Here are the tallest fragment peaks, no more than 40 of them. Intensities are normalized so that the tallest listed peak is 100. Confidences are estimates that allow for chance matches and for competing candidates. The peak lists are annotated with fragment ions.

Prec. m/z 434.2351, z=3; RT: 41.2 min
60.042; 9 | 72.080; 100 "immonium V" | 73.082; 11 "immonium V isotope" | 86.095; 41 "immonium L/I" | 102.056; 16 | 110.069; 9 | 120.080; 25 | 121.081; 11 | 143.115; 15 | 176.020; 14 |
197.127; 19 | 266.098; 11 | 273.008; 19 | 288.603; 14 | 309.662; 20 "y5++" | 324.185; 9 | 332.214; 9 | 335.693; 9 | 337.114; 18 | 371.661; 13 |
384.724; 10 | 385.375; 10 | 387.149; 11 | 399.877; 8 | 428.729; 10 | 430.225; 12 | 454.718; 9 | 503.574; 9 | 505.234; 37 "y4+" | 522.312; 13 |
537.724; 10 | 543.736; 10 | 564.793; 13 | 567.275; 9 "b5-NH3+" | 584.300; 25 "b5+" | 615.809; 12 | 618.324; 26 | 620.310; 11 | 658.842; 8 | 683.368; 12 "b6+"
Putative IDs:
1) QLVNEVISENR 0.90
Precursor mass error: +4.0 ppm; Share of listed intensity explained: 39%; From protein: Far upstream element-binding protein 2 (L484_019523, W9R3G4); Position in protein: 293-303; Order not fixed by the main ion series: Q1-E5, S8-R11

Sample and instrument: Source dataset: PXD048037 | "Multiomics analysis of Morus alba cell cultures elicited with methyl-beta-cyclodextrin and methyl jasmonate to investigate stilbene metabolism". In terms of species, the sample is from Morus alba. Sample conditions: material: suspension culture cells; extract: total protein, phenol extraction, tryptic digest. The proteins underwent trypsin digestion. Fragmentation: CID; instrument: 6550 iFunnel Q-TOF LC/MS.